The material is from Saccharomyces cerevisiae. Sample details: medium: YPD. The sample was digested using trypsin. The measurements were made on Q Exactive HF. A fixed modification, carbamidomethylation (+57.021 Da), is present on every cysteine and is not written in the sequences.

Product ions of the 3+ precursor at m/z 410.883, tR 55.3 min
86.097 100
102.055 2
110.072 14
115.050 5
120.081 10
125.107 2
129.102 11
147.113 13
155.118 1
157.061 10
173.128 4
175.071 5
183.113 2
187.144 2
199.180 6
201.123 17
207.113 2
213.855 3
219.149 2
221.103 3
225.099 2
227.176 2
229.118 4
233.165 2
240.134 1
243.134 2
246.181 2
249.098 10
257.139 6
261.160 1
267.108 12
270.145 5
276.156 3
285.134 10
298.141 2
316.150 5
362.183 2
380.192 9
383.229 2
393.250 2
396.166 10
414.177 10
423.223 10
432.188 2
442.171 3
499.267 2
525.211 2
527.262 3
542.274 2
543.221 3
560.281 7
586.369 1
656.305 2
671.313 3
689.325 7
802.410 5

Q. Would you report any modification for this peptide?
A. No, none.

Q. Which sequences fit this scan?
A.
1. LSDLIEHFEK, probability 99%

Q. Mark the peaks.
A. 147.113 y1 | 276.156 y2 | 423.223 y3 | 560.281 y4 | 689.325 y5 | 802.410 y6 | 201.123 b2 | 316.150 b3 | 129.102 y1-H2O | 542.274 y4-H2O | 671.313 y5-H2O | 183.113 b2-H2O | 298.141 b3-H2O | 173.128 a2 | 199.180 int(LI-CO) | 227.176 int(LI) | 229.118 int(DL) | 243.134 int(IE) | 249.098 int(EH-H2O) | 257.139 int(HF-CO) | 267.108 int(EH) | 285.134 int(HF) | 362.183 int(IEH-H2O) | 380.192 int(IEH) | 396.166 int(EHF-H2O) | 414.177 int(EHF) | 527.262 int(IEHF) | 543.221 int(EHFE) | 86.097 immonium L/I | 102.055 immonium E | 110.072 immonium H | 120.081 immonium F

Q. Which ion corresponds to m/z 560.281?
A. m/z 560.281 is y4: the last 4 residues (HFEK), charge 1+.

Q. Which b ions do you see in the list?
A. b2 and b3.

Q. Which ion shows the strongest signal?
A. The peak at m/z 86.097 belongs to immonium L/I, i.e. the immonium ion of leucine or isoleucine.

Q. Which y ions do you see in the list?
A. y1, y2, y3, y4, y5 and y6.